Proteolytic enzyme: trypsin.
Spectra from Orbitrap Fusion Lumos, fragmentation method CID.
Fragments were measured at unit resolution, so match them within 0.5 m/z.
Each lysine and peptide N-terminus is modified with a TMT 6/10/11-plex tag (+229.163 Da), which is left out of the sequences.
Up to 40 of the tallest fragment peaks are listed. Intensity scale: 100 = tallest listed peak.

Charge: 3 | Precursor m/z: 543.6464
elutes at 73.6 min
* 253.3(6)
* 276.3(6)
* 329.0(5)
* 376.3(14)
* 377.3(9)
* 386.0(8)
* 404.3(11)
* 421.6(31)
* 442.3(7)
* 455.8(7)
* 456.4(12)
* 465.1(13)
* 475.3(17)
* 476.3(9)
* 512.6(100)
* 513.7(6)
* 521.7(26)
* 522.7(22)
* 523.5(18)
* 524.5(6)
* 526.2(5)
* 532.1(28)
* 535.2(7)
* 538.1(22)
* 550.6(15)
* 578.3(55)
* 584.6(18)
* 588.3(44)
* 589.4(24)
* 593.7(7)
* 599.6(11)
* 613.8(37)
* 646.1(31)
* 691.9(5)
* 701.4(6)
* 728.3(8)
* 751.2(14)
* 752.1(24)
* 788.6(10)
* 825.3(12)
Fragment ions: y(2) = 276.3, y(3) = 404.3, b(6)²⁺ = 421.6, b(7)-H2O²⁺ = 455.8, b(7)²⁺ = 465.1, y(4) = 475.3, b(8)-H2O²⁺ = 512.6, b(8)²⁺ = 521.7, b(3)-NH3 = 526.2, b(9)²⁺ = 578.3, y(5) = 588.3, b(10)²⁺ = 613.8, y(6) = 701.4, b(12)²⁺ = 728.3, y(7) = 788.6
Candidates: {"GQQLNASIIAQTR": "99%"}
Chemical formula: C66[13C]4H122N21[15N]O22 | Calculated monoisotopic mass: 1627.9209 Da | Error: -2.1 ppm | Cleavages seen: 7 of 12 | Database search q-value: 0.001 | Observed mass: 1627.917 Da | Order not shown by the fragments: G1-A6